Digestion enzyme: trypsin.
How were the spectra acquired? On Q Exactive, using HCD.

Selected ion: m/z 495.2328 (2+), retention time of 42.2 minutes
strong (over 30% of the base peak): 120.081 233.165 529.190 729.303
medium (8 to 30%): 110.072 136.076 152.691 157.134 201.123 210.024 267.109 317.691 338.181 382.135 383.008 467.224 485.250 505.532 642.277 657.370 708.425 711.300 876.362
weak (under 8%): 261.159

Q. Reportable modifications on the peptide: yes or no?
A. Modifications to report: none.

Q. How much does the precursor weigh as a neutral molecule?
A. It is 988.451 Da, since (m/z − 1.00728) × 2 gives that value.

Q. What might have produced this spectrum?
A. LFSLHEDE [0.98]

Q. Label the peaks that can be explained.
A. 120.081 is Imm-F, 233.165 is a2, 729.303 is y6, 529.190 is y4, 110.072 is Imm-H, 876.362 is y7, 267.109 is int(HE), 485.250 is int(FSLH), 338.181 is int(SLH), 711.300 is y6-H2O, 467.224 is int(SLHE), 382.135 is int(HED), 642.277 is y5, 201.123 is int(SL), 261.159 is b2

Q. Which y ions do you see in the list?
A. y4, y5, y6 and y7.

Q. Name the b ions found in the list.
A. b2.